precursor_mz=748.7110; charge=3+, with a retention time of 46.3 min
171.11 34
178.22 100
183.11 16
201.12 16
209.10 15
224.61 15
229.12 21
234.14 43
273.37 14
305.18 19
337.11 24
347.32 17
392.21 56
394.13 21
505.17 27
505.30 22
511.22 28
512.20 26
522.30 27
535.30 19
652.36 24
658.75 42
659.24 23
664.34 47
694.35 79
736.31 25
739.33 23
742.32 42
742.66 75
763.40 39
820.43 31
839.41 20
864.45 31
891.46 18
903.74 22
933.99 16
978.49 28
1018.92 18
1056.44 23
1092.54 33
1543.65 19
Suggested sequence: HAAALAEVGFNANNGIGDLYAR (90%)
Modifications: none
Elemental formula: C98H150N30O31
Error: +1.3 ppm
Explained intensity: 28%
Neutral mass: 2243.111 Da
Order taken from the database: H1-A2, A3-A6, F10-A12, G15-I16, G17-D18, L19-R22
Ion assignments: 522.30 [y4], 694.35 [y6], 864.45 [y8], 978.49 [y9], 1092.54 [y10], 209.10 [b2], 535.30 [b6], 664.34 [b7], 763.40 [b8], 820.43 [b9]

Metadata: Cleavage enzyme: trypsin. Fragmentation: HCD; instrument: Orbitrap Fusion Lumos.